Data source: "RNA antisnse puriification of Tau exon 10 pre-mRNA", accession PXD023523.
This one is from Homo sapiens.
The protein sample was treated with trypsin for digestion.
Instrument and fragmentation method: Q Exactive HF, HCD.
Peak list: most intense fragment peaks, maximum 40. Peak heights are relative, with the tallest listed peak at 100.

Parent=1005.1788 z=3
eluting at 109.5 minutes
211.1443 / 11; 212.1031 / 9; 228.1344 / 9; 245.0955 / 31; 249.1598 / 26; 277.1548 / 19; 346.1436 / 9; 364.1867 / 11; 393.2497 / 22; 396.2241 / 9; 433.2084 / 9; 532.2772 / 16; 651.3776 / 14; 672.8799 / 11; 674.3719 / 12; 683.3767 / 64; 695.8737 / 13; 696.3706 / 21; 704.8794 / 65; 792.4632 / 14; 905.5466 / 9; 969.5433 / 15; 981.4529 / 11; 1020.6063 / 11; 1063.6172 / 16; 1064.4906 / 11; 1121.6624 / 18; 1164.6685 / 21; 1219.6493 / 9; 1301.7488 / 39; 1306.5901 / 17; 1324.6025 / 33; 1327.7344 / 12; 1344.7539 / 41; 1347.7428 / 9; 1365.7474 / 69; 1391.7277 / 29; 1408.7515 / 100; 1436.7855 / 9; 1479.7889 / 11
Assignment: YLSSVSSQETQGGPLAPM[Oxidation]TGTIEK[Carbamyl]VFVK (outside chance, 35%)
Neutral mass: 3012.515 Da
Peak assignments: 211.1443 (internal-PL), 212.1031 (internal-GGP), 245.0955 (internal-PM[Oxidation]), 249.1598 (a2), 277.1548 (b2), 346.1436 (internal-PM[Oxidation]T), 364.1867 (b3), 393.2497 (y3), 433.2084 (b4-H2O), 532.2772 (b5-H2O), 672.8799 (y12-CH4SO^2), 695.8737 (y12-H2O^2), 696.3706 (y12-NH3^2), 704.8794 (y12^2), 792.4632 (y6), 905.5466 (y7), 981.4529 (b9), 1063.6172 (y9), 1064.4906 (b10-H2O), 1164.6685 (y10), 1306.5901 (b13-H2O), 1324.6025 (b13), 1344.7539 (y12-CH4SO), 1391.7277 (y12-NH3), 1408.7515 (y12), 1479.7889 (y13)